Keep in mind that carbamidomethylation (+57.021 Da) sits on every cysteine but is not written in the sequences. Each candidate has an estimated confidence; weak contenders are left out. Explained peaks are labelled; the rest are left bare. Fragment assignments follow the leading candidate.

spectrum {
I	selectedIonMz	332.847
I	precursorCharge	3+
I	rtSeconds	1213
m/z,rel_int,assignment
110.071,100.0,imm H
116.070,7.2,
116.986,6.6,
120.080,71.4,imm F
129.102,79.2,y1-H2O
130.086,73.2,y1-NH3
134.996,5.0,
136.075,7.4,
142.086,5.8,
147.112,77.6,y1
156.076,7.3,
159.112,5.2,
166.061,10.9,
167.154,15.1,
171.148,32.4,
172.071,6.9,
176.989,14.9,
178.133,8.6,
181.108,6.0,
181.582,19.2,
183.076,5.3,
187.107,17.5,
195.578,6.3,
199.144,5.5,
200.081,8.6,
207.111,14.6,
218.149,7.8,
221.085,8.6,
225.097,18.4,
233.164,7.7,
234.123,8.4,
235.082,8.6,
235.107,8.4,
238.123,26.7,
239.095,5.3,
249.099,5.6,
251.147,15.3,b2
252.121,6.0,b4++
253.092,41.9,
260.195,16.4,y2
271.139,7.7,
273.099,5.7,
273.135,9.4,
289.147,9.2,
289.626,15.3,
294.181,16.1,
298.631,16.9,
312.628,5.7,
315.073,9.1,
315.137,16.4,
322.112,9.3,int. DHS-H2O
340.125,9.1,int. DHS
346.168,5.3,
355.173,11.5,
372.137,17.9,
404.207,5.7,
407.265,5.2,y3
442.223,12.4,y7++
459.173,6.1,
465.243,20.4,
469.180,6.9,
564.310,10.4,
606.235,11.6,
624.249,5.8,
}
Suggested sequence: LHDHSFIK (99%)
Matched intensity: 45%; Bond coverage: 6 of 7; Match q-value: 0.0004; Protein match: Uricase (DASC09_028280, A0AAV5QMX0); Protein positions: 116-123; Residues whose order the peaks leave open: D3-H4

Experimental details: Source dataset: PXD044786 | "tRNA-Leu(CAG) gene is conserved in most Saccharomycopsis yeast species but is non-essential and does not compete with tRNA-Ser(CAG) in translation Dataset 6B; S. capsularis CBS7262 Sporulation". This sample is of Saccharomycopsis capsularis origin. The digest was prepared with trypsin. The instrument was Q Exactive, and the fragmentation method was HCD.